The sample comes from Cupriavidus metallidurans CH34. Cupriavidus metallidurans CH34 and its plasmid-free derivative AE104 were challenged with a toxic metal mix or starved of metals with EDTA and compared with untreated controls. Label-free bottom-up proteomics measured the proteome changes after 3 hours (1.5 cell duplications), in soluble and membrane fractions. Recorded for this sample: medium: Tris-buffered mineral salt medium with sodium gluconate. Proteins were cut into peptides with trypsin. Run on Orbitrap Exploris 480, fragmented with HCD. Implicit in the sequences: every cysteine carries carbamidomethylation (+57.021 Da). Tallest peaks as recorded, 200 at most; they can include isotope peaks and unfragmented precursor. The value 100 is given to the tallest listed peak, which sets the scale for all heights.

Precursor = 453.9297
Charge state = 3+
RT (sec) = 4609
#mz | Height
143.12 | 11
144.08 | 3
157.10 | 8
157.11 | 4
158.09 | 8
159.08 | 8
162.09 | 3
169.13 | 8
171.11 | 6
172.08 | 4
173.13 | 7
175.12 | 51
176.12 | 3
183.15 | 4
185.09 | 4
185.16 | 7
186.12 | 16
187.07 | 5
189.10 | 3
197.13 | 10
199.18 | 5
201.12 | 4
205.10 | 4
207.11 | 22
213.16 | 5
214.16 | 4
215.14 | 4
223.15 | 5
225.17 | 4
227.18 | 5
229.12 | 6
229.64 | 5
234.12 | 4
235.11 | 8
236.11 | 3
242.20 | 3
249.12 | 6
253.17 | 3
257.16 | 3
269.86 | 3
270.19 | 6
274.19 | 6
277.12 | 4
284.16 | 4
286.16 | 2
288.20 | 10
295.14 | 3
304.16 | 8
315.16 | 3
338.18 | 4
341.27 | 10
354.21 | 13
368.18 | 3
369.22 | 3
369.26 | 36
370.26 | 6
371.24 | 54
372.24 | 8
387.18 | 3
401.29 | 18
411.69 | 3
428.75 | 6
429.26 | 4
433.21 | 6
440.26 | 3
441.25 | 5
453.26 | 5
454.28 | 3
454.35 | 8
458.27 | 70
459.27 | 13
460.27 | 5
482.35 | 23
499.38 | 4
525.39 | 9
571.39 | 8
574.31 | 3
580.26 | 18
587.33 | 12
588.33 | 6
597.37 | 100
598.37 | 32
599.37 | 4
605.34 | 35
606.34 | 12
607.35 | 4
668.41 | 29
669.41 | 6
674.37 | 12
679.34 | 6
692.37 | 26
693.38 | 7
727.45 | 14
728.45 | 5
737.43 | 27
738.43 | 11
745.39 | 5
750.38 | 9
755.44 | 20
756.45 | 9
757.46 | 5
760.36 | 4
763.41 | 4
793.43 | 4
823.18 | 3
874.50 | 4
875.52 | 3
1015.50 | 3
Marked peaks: 157.10 internal SP-CO; 157.11 y1-H2O; 158.09 y1-NH3; 159.08 internal AS; 169.13 internal PV-CO; 175.12 y1; 176.12 y1 iso1; 185.09 internal SP; 185.16 internal IV-CO; 186.12 y3++; 187.07 internal DA; 197.13 internal PV; 201.12 internal LD-CO; 207.11 internal SF-CO; 213.16 internal IV; 229.12 internal LD; 229.64 y4++; 235.11 internal SF; 242.20 a2; 253.17 b2-NH3; 257.16 y2-NH3; 270.19 b2; 274.19 y2; 341.27 a3; 354.21 y3-NH3; 369.22 b7-H2O++; 369.26 b3; 370.26 b3 iso1; 371.24 y3; 372.24 y3 iso1; 441.25 y4-NH3; 454.35 a4; 458.27 y4; 459.27 y4 iso1; 482.35 b4; 587.33 y5-H2O; 588.33 y5-H2O iso1; 597.37 b5; 598.37 b5 iso1; 599.37 b5 iso2; 605.34 y5; 606.34 y5 iso1; 607.35 y5 iso2; 668.41 b6; 669.41 b6 iso1; 674.37 y6-H2O; 692.37 y6; 693.38 y6 iso1; 727.45 a7; 728.45 a7 iso1; 737.43 b7-H2O; 738.43 b7-H2O iso1; 745.39 y7-H2O; 755.44 b7; 756.45 b7 iso1; 757.46 b7 iso2; 763.41 y7
Plausible peptides:
1. RIVLDASFSPVR	99%
Formula: C61H102N18O17
Error: +0.2 ppm
Matched intensity: 76%
Bond coverage: 10 of 11
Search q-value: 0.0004
Protein match: DNA-directed RNA polymerase subunit alpha (rpoA, Q1LI63)
Cleavage: one end was not made by the enzyme